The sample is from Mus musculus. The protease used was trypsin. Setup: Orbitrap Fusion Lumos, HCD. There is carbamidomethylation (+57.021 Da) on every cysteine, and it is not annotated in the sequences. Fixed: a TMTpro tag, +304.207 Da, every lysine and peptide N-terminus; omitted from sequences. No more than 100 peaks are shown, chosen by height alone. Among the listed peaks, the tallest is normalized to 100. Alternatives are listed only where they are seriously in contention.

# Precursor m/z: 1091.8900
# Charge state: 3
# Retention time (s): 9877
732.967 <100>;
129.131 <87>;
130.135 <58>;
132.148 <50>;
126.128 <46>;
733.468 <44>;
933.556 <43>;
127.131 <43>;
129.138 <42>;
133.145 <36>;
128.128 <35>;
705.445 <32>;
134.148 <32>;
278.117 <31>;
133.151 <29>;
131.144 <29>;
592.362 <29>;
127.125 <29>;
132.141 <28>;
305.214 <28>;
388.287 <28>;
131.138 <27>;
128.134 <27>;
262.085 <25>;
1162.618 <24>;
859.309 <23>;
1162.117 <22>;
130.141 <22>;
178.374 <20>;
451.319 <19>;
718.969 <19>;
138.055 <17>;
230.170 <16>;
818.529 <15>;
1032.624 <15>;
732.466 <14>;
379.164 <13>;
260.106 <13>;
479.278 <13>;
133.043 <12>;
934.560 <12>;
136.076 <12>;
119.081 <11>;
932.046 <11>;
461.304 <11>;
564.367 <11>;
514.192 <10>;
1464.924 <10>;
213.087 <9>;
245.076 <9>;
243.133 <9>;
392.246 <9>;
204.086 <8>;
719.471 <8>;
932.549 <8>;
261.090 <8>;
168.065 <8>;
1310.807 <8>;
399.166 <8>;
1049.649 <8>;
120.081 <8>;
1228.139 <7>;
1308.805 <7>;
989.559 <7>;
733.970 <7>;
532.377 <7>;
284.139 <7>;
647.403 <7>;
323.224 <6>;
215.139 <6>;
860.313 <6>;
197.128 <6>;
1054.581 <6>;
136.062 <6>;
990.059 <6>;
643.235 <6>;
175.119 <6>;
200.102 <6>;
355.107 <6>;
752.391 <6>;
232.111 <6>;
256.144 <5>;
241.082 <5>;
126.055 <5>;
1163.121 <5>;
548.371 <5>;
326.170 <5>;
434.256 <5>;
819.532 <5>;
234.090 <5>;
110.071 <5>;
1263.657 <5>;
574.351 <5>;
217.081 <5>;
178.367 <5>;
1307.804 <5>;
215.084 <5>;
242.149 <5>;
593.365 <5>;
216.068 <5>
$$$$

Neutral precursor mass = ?
The expression (m/z − 1.00728) × 3 evaluates to 3272.648 Da.

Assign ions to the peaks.
126.128 -> tag reporter, 127.125 -> tag reporter, 127.131 -> tag reporter, 128.128 -> tag reporter, 128.134 -> tag reporter, 129.131 -> tag reporter, 129.138 -> tag reporter, 130.135 -> tag reporter, 130.141 -> tag reporter, 131.138 -> tag reporter, 131.144 -> tag reporter, 132.141 -> tag reporter, 132.148 -> tag reporter, 133.043 -> immonium C(cam), 133.145 -> tag reporter, 133.151 -> tag reporter, 134.148 -> tag reporter, 260.106 -> y2-H2O, 278.117 -> y2, 305.214 -> intact tag, 379.164 -> y3, 392.246 -> b1, 399.166 -> internal PWD, 479.278 -> b2, 514.192 -> internal PWDD, 564.367 -> a3, 574.351 -> b3-H2O, 592.362 -> b3, 593.365 -> b3 iso1, 643.235 -> internal PWDDE, 647.403 -> internal DVK, 705.445 -> b4, 732.967 -> b8 2+, 733.468 -> b8 2+ iso1, 733.970 -> b8 2+ iso2, 818.529 -> b5, 819.532 -> b5 iso1, 932.046 -> b11 2+, 932.549 -> b11 2+ iso1, 933.556 -> b6, 934.560 -> b6 iso1, 989.559 -> b12 2+, 990.059 -> b12 2+ iso1, 1032.624 -> b7, 1162.117 -> b15 2+, 1162.618 -> b15 2+ iso1, 1163.121 -> b15 2+ iso2, 1464.924 -> b8

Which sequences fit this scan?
{"SSILLDVKPWDDETDMAQLETCV": "firm, 99%"}

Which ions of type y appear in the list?
y2 and y3.

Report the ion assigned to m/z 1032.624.
m/z 1032.624 is labelled b7, which refers to the first 7 residues (SSILLDV), charge 1+.

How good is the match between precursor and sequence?
Expected m/z 1091.8887; deviation +1.2 ppm.